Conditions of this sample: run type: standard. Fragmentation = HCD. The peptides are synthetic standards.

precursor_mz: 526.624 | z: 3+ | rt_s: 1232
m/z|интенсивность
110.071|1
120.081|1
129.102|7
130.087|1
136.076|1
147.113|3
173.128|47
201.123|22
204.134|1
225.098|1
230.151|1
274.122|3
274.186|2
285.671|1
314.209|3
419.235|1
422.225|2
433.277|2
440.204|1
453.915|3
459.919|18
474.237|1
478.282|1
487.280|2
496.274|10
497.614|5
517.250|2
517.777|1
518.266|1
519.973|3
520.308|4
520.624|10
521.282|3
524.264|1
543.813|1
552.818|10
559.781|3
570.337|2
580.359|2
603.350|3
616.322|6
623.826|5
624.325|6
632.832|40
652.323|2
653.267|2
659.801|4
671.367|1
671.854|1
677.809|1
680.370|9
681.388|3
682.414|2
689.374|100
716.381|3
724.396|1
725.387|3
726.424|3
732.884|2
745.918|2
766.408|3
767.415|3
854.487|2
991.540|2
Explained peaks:
147.113: y1
433.277: y4
570.337: y5
285.671: y5^2
726.424: y7
854.487: y8
991.540: y9
496.274: y9^2
552.818: y10^2
632.832: y11^2
422.225: y11^3
689.374: y12^2
459.919: y12^3
745.918: y13^2
497.614: y13^3
201.123: b2
314.209: b3
474.237: b4
623.826: b11^2
716.381: b13^2
129.102: y1-H2O
130.087: y1-NH3
419.235: y8-NH3^2
543.813: y10-H2O^2
624.325: y11-NH3^2
680.370: y12-H2O^2
173.128: a2
520.624: parent-H2O^3
274.122: internal-LC(+57.02)
524.264: internal-LC(+57.02)IH
110.071: immonium H
Peptide call: SLLC(+57.02)IHQGVHTGKK, probability 99%
Molecular formula: C68H116N22O19S
Monoisotopic mass: 1576.8508 Da
Intensity explained: 82%